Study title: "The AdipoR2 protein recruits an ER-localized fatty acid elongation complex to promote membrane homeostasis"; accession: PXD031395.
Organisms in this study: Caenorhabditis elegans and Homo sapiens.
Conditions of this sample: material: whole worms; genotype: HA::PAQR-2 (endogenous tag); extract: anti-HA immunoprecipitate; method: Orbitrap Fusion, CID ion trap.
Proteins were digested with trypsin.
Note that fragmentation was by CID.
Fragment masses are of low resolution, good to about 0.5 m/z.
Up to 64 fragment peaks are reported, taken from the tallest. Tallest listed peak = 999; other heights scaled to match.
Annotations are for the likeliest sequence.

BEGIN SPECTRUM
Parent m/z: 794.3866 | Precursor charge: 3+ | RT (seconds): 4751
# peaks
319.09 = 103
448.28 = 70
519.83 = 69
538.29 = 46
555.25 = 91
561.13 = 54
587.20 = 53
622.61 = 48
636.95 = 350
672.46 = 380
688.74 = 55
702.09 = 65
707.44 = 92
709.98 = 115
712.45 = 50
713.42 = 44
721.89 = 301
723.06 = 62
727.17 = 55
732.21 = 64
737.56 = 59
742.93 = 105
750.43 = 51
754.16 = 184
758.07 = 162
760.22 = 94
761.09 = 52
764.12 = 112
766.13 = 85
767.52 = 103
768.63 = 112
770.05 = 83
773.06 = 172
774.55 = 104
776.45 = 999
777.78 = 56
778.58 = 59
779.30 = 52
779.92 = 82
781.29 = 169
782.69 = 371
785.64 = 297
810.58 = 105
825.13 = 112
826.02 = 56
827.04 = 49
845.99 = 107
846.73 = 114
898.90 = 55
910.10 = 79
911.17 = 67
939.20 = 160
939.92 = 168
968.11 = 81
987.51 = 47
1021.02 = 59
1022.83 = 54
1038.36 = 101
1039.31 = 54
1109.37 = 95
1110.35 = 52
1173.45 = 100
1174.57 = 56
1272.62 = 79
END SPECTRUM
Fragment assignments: y3 (319.09) | y5 (561.13) | y6 (709.98) | y7 (825.13) | y8 (939.20) | y9 (1038.36) | y9 2+ (519.83) | y10 (1109.37) | y10 2+ (555.25) | b5 (538.29) | b10 (987.51) | b12 (1173.45) | b12 2+ (587.20) | b13 (1272.62) | b13 2+ (636.95) | b14 2+ (672.46) | b15 2+ (721.89) | b20-H2O 2+ (1022.83) | b16-H2O 2+ or y14-H2O 2+ (770.05) | y7 M+1 (826.02) | y9 M+1 (1039.31) | y10 M+1 (1110.35) | b12 M+1 (1174.57)
Best hit: LPLTLAGASYEGVAVNDC(mmts)IESGR [high, 99%]
Mods: methylthio (MMTS) blocking on C18; Formula: C101H165N27O35S2; Error: -1.0 ppm; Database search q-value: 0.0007; Source protein: Protoporphyrinogen oxidase (PPOX, P50336); Species: Homo sapiens; Residues whose order the peaks leave open: L1-L5, A6-Y10, E11-G12, I19-E20, S21-R23